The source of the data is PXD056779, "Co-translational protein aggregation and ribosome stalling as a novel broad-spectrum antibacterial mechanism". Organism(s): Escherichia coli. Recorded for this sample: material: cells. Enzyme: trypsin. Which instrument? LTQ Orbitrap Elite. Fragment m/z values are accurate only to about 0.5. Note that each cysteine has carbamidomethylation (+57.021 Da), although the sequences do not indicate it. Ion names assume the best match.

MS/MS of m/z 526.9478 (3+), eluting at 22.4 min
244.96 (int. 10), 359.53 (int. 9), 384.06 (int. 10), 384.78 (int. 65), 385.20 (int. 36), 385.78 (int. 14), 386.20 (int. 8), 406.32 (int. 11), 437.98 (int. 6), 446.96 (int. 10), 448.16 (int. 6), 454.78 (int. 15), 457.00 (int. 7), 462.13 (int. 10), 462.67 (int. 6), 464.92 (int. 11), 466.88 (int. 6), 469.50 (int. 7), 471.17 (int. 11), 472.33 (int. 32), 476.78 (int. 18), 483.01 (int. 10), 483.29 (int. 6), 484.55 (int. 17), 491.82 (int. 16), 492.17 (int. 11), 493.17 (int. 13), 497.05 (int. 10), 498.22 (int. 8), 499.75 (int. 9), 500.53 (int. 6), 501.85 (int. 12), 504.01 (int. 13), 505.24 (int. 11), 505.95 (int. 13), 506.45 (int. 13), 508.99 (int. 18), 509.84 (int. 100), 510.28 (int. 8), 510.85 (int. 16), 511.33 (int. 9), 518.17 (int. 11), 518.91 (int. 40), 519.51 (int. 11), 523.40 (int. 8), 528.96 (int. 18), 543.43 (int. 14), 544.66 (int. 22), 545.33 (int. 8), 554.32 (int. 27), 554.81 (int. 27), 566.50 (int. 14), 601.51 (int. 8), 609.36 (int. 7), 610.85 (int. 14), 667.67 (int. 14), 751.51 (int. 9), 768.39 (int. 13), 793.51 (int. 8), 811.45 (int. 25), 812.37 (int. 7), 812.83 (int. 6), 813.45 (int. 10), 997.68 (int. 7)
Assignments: 384.78 = b7^2+ | 518.91 = y8^2+ | 811.45 = y6 | 543.43 = b10^2+ | 768.39 = b7 | 406.32 = y6^2+ | 812.37 = y6 M+1 | 462.67 = y7^2+
Likeliest peptide: IGEELLIDMARYR [0.90]
Formula: C69H115N19O21S | Monoisotopic mass: 1577.8236 Da | Mass error: -1.3 ppm | Intensity explained: 19% | Cleavages seen: 4 of 12 | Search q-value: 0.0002 | Protein: Malate dehydrogenase (A8V30_32445, A0A223HH31) | Precursor neutral mass: 1577.822 Da